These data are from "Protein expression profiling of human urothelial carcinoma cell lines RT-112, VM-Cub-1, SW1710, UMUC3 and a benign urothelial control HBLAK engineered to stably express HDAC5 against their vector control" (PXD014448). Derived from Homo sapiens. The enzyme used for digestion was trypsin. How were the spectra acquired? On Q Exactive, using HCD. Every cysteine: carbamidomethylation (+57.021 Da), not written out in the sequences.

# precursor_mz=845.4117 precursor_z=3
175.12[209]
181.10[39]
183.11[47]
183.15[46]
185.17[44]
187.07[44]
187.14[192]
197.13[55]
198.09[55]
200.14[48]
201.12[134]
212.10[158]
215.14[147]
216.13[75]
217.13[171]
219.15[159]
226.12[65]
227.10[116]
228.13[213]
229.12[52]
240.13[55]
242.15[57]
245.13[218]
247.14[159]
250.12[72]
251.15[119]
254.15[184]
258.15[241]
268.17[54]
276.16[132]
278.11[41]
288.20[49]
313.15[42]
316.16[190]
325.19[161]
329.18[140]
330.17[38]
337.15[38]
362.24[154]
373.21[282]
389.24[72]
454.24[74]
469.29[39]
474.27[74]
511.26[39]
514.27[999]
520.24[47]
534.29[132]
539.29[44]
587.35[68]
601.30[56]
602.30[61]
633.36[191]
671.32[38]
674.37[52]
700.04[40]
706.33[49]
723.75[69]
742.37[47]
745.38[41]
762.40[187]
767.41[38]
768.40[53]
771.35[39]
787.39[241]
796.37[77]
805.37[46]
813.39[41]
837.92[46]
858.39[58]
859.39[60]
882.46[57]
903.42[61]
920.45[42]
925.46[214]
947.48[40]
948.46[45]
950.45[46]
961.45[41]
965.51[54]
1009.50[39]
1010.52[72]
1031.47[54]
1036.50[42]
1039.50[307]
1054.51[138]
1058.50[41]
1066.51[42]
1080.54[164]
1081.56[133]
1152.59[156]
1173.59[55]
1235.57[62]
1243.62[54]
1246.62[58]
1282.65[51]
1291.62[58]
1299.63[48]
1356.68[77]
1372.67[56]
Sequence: ATVECVKDQFGFINYEVGDSKK, probability 99%
PTMs: only the fixed ones | Molecular formula: C112H172N28O37S | Bonds covered: 11 of 21 | Species: Homo sapiens | Order taken from the database: A1-D8, G18-D19, S20-K22
Ion assignments: b3-H2O 254.15; y3 362.24; y8-H2O(2+) 454.24; internal-INYE 520.24; y5 534.29; y6 633.36; y7-NH3 745.38; y7 762.40; b14-H2O(2+) 796.37; b8 903.42; y8 925.46; b9 1031.47; y9 1039.50; y10 1152.59; b11 1235.57; y11-NH3 1282.65; y12 1356.68